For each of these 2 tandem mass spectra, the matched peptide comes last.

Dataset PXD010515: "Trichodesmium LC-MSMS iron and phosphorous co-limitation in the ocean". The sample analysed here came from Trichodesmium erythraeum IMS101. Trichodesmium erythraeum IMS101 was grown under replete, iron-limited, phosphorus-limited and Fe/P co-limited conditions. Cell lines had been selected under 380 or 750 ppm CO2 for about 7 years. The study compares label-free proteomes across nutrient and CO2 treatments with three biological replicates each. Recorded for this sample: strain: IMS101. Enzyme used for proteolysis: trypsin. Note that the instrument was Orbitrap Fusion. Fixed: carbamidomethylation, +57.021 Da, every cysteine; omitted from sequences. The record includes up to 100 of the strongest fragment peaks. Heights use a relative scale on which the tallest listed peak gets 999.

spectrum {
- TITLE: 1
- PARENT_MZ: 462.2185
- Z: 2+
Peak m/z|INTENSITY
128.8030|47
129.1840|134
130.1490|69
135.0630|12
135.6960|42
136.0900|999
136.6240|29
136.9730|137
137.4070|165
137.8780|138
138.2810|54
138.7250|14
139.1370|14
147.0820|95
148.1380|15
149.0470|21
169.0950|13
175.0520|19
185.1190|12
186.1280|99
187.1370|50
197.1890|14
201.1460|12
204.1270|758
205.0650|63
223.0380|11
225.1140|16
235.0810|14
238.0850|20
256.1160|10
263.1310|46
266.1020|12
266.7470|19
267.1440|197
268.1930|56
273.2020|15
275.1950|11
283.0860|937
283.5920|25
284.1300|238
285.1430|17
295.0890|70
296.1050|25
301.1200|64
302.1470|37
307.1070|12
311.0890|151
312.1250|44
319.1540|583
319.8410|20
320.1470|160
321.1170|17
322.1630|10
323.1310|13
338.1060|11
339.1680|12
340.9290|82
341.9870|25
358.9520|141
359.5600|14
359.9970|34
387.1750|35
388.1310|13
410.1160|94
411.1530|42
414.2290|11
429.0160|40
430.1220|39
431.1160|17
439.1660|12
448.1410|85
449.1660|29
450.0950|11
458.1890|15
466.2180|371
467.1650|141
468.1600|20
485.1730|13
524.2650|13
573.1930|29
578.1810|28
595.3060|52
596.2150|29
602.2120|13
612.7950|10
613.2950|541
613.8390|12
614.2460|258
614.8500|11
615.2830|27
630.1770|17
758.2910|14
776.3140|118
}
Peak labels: [(204.1270, "y2"), (225.1140, "y4-NH3++"), (319.1540, "y3"), (466.2180, "y4"), (595.3060, "y5-H2O"), (613.2950, "y5")]
Top candidate: FYFFDGK
Assignment confidence: secure, 99%
Elemental formula: C48H58N8O11
Calculated monoisotopic mass: 922.4225 Da

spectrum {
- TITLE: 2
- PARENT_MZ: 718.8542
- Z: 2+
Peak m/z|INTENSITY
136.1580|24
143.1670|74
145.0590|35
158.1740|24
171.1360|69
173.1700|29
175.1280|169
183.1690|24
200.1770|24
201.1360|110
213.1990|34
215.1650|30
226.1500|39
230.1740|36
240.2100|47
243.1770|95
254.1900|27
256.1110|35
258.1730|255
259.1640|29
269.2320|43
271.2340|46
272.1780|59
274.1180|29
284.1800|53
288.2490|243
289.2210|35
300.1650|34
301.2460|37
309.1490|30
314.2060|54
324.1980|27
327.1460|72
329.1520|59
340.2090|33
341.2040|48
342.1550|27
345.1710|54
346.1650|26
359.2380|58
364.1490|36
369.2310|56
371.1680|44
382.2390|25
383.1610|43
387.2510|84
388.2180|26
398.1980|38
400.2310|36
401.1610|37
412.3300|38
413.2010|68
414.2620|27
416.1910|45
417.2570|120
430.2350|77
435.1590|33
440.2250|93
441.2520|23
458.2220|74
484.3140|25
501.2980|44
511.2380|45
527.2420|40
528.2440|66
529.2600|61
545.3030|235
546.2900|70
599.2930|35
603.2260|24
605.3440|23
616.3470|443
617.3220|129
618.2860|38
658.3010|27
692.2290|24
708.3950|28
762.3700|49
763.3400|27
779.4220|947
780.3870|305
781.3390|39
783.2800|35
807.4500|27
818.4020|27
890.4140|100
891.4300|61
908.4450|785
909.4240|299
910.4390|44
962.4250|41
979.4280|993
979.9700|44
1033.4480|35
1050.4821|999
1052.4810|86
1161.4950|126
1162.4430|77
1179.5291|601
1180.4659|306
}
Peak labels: [(145.0590, "b2"), (364.1490, "int AEY"), (400.2310, "y3-NH3"), (401.1610, "int EAAE"), (417.2570, "y3"), (430.2350, "a5"), (440.2250, "b5-H2O"), (458.2220, "b5"), (511.2380, "b6-H2O"), (529.2600, "b6"), (545.3030, "y4"), (599.2930, "y5-NH3"), (616.3470, "y5"), (658.3010, "b7"), (762.3700, "y6-NH3"), (779.4220, "y6"), (890.4140, "y7-H2O"), (891.4300, "y7-NH3"), (908.4450, "y7"), (962.4250, "y8-NH3"), (1050.4821, "y9"), (1179.5291, "y10")]
Top candidate: SGIEAAEYAQELR
Assignment confidence: secure, 99%
Elemental formula: C61H97N17O23
Calculated monoisotopic mass: 1435.6943 Da